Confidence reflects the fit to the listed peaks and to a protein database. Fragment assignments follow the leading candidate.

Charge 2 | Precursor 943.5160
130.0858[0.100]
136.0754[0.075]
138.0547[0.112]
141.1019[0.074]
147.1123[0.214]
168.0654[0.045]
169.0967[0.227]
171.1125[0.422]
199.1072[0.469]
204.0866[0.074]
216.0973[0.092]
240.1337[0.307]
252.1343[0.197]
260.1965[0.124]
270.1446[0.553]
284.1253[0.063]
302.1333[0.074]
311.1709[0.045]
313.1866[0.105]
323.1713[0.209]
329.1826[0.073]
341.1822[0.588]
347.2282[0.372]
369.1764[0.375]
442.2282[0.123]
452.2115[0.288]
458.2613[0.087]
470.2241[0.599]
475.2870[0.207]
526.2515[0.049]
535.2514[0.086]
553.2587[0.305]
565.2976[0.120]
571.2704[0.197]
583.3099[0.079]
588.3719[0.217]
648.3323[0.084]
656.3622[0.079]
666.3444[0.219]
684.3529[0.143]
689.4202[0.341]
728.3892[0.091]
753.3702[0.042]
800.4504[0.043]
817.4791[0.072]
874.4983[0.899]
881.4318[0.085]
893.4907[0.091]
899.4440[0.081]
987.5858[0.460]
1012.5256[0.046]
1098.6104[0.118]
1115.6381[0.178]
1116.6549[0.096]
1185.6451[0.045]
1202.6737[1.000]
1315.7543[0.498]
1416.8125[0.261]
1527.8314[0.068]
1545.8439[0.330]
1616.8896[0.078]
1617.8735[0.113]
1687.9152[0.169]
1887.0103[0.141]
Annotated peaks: 147.1123 is y1 +K, 260.1965 is y2 +L, 347.2282 is y3 +S, 475.2870 is y4 +Q, 588.3719 is y5 +L, 689.4202 is y6 +T, 817.4791 is y7 +Q, 874.4983 is y8 +G, 987.5858 is y9 +L, 1115.6381 is y10 +Q, 1202.6737 is y11 +S, 1315.7543 is y12 +L, 1416.8125 is y13 +T, 1545.8439 is y14 +E, 1616.8896 is y15 +A, 1687.9152 is y16 +A, 199.1072 is b2 +TP, 270.1446 is b3 +A, 341.1822 is b4 +A, 470.2241 is b5 +E, 571.2704 is b6 +T, 684.3529 is b7 +L, 899.4440 is b9 +SQ, 1012.5256 is b10 +L, 130.0858 is y1-NH3, 458.2613 is y4-NH3, 800.4504 is y7-NH3, 1098.6104 is y10-NH3, 1185.6451 is y11-NH3, 1527.8314 is y14-H2O, 252.1343 is b3-H2O, 323.1713 is b4-H2O, 452.2115 is b5-H2O, 553.2587 is b6-H2O, 666.3444 is b7-H2O, 753.3702 is b8-H2O, 881.4318 is b9-H2O, 171.1125 is a2, 313.1866 is a4, 442.2282 is a5, 656.3622 is a7, 141.1019 is internal-PA-CO, 169.0967 is internal-PA, 216.0973 is internal-SQ, 240.1337 is internal-PAA, 284.1253 is internal-AET-H2O, 302.1333 is internal-AET, 311.1709 is internal-LSQ-H2O, 329.1826 is internal-LSQ, 369.1764 is internal-PAAE, 583.3099 is internal-PAAETL
Peptide candidates:
1. TPAAETLSQLGQTLQSLK	very high, 99%
Modifications: none
Formula: C81H140N22O29
Theoretical neutral mass: 1885.0157 Da
Error: +0.9 ppm
Intensity explained: 91%
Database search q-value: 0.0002
Organism: Homo sapiens
Measured neutral mass: 1885.017 Da
Residues whose order the peaks leave open: T1-P2

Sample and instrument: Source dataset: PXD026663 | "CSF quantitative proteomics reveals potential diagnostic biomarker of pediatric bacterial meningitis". The biological source of the sample is Homo sapiens. Experimental condition: material: cerebrospinal fluid. The sample was digested using trypsin. The instrument in this experiment was Q Exactive. Fragment m/z values are singly charged equivalents where a charge could be assigned, and as recorded otherwise.